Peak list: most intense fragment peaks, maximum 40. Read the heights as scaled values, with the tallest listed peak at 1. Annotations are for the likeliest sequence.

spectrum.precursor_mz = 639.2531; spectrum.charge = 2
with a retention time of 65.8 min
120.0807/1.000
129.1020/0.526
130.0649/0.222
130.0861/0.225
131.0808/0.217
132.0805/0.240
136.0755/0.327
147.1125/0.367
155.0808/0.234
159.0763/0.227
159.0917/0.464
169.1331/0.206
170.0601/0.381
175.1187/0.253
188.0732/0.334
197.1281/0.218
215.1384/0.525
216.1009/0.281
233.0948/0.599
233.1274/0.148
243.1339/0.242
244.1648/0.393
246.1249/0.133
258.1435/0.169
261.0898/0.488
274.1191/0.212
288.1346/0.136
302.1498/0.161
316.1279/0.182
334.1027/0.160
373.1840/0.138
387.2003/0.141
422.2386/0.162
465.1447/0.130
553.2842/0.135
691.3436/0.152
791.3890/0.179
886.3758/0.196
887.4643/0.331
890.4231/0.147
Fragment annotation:
mz,ion
120.08,immonium F
233.09,a2
129.10,y1-H2O
261.09,b2
147.11,y1
130.09,y1-NH3
886.38,y7
258.14,y2-NH3
422.24,y3
553.28,y4
465.14,internal MSMD
Interpretation: MEMSMDMFQK - very strong, 99%
PTMs: none
Formula: C52H84N12O17S4
Error: -3.4 ppm
Cleavages seen: 5 of 9
Neutral mass: 1276.492 Da

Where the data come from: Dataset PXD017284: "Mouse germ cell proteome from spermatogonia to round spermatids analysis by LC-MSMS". Taxonomy: Mus musculus. Sample details: material: male germ cells; fraction: fraction 2. The protein sample was treated with trypsin for digestion. Precursors were fragmented using HCD; instrument: Q Exactive HF.